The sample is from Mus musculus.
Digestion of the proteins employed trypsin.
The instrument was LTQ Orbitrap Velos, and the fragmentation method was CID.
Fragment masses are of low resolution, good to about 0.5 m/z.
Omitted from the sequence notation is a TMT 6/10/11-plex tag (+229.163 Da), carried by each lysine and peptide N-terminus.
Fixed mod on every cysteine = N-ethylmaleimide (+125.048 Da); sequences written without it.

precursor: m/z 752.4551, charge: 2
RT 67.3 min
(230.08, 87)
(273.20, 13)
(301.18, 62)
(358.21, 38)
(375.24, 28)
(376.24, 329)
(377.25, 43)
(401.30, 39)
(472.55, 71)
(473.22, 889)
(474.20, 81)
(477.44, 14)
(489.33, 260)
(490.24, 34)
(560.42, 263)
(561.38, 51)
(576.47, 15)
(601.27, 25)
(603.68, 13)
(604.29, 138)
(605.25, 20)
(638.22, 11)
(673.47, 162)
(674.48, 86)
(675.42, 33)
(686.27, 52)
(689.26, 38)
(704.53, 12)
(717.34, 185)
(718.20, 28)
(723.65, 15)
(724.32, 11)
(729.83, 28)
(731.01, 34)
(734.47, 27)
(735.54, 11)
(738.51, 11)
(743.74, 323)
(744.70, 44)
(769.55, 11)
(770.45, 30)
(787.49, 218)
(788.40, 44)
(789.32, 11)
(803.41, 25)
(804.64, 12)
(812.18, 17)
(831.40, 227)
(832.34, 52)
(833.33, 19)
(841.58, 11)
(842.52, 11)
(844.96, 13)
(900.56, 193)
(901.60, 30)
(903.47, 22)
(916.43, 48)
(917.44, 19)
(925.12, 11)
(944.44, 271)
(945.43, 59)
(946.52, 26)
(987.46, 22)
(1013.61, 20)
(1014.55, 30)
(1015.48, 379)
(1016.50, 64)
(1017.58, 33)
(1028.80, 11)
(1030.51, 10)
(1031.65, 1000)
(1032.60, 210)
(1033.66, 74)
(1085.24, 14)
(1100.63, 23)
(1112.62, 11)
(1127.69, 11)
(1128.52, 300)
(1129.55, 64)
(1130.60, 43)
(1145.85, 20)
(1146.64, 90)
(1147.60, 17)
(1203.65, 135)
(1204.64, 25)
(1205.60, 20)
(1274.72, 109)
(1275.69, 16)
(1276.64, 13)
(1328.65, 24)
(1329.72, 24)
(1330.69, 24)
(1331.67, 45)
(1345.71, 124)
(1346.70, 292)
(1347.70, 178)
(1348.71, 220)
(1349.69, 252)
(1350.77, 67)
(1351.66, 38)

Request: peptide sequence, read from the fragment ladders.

The 2+ precursor at m/z 752.4551 corresponds to a neutral mass of 1502.896 Da.

y ions, from the C-terminus, starting at water plus a proton (19.018):
y1 376.24: +357.22 = K(+229.16)
y2 489.33: +113.09 = L/I
y3 560.42: +71.09 = A
y4 673.47: +113.05 = L/I
y5 787.49: +114.02 = N
y6 900.56: +113.07 = L/I
y7 1031.65: +131.09 = M
y8 1146.64: +114.99 = D
y9 1203.65: +57.01 = G
From the final y ion to the whole peptide (MH+): 300.25 = A with the terminal +229.16

Start at 1.007 (a proton) and follow the b series from the N-terminus:
b1 301.18: +300.17 = A with the terminal +229.16
b3 473.22: +172.04 = perhaps A + T, or D + G (order unknown)
b4 604.29: +131.07 = M
b5 717.34: +113.05 = L/I
b6 831.40: +114.06 = N
b7 944.44: +113.04 = L/I
b8 1015.48: +71.04 = A
b9 1128.52: +113.04 = L/I
(MH+ - H2O) less the final b ion: 357.37 = K(+229.16)

This spectrum was matched to AGDMLNLALK, which has a computed mass of 1502.890 Da. The mass differences alone cannot distinguish L from I.

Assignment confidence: 99%
Fragment ions:
* 1031.65 = y7+
* 473.22 = b3+
* 1015.48 = b8+
* 376.24 = y1+
* 743.74 = precursor-H2O++
* 1128.52 = b9+
* 944.44 = b7+
* 560.42 = y3+
* 489.33 = y2+
* 831.40 = b6+
* 787.49 = y5+
* 1032.60 = y7+ M+1
* 900.56 = y6+
* 717.34 = b5+
* 673.47 = y4+
* 604.29 = b4+
* 1203.65 = y9+
* 1146.64 = y8+
* 674.48 = y4+ M+1
* 474.20 = b3+ M+1
* 1016.50 = b8+ M+1
* 301.18 = b1+
* 945.43 = b7+ M+1
* 832.34 = b6+ M+1
* 561.38 = y3+ M+1
* 916.43 = a7+
* 788.40 = y5+ M+1
* 377.25 = y1+ M+1
* 490.24 = y2+ M+1
* 901.60 = y6+ M+1
* 1014.55 = y7-NH3+
* 770.45 = y5-NH3+
* 718.20 = b5+ M+1
* 803.41 = a6+
* 1204.64 = y9+ M+1
* 1100.63 = a9+
* 1013.61 = y7-H2O+
* 605.25 = b4+ M+1
* 1147.60 = y8+ M+1